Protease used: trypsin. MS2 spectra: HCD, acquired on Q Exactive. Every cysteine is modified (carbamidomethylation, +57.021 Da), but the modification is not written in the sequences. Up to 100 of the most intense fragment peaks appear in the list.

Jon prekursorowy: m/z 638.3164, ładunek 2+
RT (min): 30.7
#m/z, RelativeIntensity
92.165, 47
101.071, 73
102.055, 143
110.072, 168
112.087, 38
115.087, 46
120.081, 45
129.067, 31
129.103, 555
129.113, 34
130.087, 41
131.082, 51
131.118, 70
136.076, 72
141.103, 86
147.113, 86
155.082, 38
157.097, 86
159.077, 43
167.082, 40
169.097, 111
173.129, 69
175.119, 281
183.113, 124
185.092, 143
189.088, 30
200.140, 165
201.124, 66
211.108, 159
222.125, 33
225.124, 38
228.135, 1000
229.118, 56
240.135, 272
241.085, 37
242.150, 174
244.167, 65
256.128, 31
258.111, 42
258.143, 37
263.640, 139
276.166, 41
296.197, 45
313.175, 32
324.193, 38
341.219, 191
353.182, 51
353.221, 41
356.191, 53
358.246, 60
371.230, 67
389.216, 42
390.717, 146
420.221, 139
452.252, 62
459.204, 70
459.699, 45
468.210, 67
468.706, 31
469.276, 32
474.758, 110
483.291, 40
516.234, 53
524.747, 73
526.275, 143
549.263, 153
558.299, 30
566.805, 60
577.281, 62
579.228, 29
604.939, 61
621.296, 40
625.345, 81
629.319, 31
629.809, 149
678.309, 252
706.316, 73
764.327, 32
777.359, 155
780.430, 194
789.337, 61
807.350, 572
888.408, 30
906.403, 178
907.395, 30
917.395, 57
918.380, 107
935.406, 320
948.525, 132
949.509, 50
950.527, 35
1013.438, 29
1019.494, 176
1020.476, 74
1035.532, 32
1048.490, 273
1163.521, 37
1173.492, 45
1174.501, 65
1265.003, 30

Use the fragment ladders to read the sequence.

Converting the precursor at m/z 638.3164 (2+) to neutral mass gives 1274.618 Da.

Here is the y series, read from the C-terminus and starting from water plus a proton (19.018):
y1 175.119: +156.101 = R
y2 276.166: +101.047 = T
y4 420.221: +144.055 = a gap that fits G + S (order open)
y5 549.263: +129.042 = E
y6 678.309: +129.046 = E
y7 807.350: +129.041 = E
y8 935.406: +128.056 = Q
y9 1048.490: +113.084 = L/I
Subtract the last y ion from the whole peptide (MH+): 227.14 = a gap that fits A + R, or L/I + N, or Q + V (order open)

The b ladder begins at 1.007 (a proton) and is read from the N-terminus:
b2 228.135: +227.128 = a gap that fits A + R, or L/I + N, or Q + V (order open)
b3 341.219: +113.084 = L/I
b4 469.276: +128.057 = Q

Combined: <227.128>LQEEE<144.055>TR. These steps give only the mass of each gap. I and L are not distinguished.

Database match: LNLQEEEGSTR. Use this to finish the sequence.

The gap of 227.128 is LN, calculated 227.127.
The gap of 144.055 is GS, calculated 144.053.
The whole peptide comes to 1274.610 Da, against 1274.618 measured.

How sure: 99%
Matched peaks: [(101.071, "Imm-Q"), (102.055, "Imm-E"), (112.087, "Imm-R-NH3"), (129.113, "Imm-R"), (175.119, "y1"), (189.088, "int. ST"), (200.140, "a2"), (211.108, "b2-NH3"), (228.135, "b2"), (242.150, "int. LQ"), (258.111, "int. QE"), (276.166, "y2"), (324.193, "b3-NH3"), (341.219, "b3"), (356.191, "int. NLQ"), (420.221, "y4"), (452.252, "b4-NH3"), (459.204, "y8-H2O²⁺"), (459.699, "y8-NH3²⁺"), (468.210, "y8²⁺"), (469.276, "b4"), (516.234, "y9-NH3²⁺"), (524.747, "y9²⁺"), (549.263, "y5"), (678.309, "y6"), (789.337, "y7-H2O"), (807.350, "y7"), (917.395, "y8-H2O"), (918.380, "y8-NH3"), (935.406, "y8"), (1048.490, "y9")]